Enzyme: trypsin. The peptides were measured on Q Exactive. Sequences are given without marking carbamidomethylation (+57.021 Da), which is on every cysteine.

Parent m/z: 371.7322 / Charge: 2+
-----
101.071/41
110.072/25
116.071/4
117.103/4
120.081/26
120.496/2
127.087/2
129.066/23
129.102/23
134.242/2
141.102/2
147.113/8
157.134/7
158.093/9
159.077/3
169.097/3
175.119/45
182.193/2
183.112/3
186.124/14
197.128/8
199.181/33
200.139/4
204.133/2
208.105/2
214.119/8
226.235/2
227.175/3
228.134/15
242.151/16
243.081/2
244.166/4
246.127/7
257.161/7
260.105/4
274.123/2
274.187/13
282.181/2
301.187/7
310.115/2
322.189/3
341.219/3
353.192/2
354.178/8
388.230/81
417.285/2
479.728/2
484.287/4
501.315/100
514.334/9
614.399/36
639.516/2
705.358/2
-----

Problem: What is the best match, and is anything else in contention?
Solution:
1) GALINVR | high, 98%

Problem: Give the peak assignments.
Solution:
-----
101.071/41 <a2>
110.072/25 <none>
116.071/4 <none>
117.103/4 <none>
120.081/26 <none>
120.496/2 <none>
127.087/2 <none>
129.066/23 <b2>
129.102/23 <none>
134.242/2 <none>
141.102/2 <none>
147.113/8 <none>
157.134/7 <none>
158.093/9 <y1-NH3>
159.077/3 <none>
169.097/3 <none>
175.119/45 <y1>
182.193/2 <none>
183.112/3 <none>
186.124/14 <int(NV-CO)>
197.128/8 <none>
199.181/33 <int(LI-CO)>
200.139/4 <int(IN-CO)>
204.133/2 <none>
208.105/2 <none>
214.119/8 <int(NV)>
226.235/2 <none>
227.175/3 <int(LI)>
228.134/15 <int(IN)>
242.151/16 <b3>
243.081/2 <none>
244.166/4 <none>
246.127/7 <none>
257.161/7 <y2-NH3>
260.105/4 <none>
274.123/2 <none>
274.187/13 <y2>
282.181/2 <none>
301.187/7 <none>
310.115/2 <none>
322.189/3 <none>
341.219/3 <int(LIN)>
353.192/2 <none>
354.178/8 <none>
388.230/81 <y3>
417.285/2 <none>
479.728/2 <none>
484.287/4 <y4-NH3>
501.315/100 <y4>
514.334/9 <none>
614.399/36 <y5>
639.516/2 <none>
705.358/2 <none>
-----